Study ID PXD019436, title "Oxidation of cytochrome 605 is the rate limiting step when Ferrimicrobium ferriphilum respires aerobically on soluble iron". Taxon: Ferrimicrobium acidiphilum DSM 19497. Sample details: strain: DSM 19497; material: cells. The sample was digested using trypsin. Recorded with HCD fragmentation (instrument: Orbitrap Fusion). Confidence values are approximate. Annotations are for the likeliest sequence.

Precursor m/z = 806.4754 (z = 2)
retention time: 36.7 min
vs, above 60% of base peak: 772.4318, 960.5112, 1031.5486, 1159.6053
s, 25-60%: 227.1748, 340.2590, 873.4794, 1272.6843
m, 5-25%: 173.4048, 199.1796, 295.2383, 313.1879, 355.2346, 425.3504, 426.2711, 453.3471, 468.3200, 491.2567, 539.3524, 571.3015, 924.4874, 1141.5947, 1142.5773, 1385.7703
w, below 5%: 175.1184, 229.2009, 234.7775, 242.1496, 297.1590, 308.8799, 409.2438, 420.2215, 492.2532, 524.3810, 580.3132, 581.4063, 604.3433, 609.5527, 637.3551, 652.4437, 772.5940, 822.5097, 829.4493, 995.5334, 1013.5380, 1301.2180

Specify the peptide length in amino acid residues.
16 amino acid residues.

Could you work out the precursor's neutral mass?
1610.936 Da. Working: subtract the proton mass 1.00728 from the m/z, then multiply by 2.

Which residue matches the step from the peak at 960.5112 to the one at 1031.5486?
Measured gap 71.0374 versus residue mass 71.0371: a match to alanine (A).

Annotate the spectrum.
175.1184 (y1) | 199.1796 (a2) | 227.1748 (b2) | 242.1496 (internal LQ) | 313.1879 (internal LQA) | 340.2590 (b3) | 355.2346 (internal LLQ) | 420.2215 (y4) | 425.3504 (a4) | 426.2711 (internal LLQA) | 453.3471 (b4) | 468.3200 (internal LLLQ) | 491.2567 (y5) | 571.3015 (y12-H2O(2+)) | 580.3132 (y12(2+)) | 581.4063 (b5) | 604.3433 (y6) | 652.4437 (b6) | 772.4318 (y8) | 822.5097 (b8-H2O) | 873.4794 (y9) | 960.5112 (y10) | 1013.5380 (y11-H2O) | 1031.5486 (y11) | 1141.5947 (y12-H2O) | 1142.5773 (y12-NH3) | 1159.6053 (y12) | 1272.6843 (y13) | 1385.7703 (y14)

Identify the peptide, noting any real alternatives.
LLLLQASTPAIASASR
How sure: 99%

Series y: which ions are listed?
y1, y4, y5, y6, y8, y9, y10, y11, y12, y13 and y14.

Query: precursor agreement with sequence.
That is an error of +0.4 ppm, since the calculated m/z is 806.4751.

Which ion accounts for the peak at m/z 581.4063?
Ion: b5. m/z: 581.4063. Corresponds to the first 5 residues (LLLLQ), charge 1+.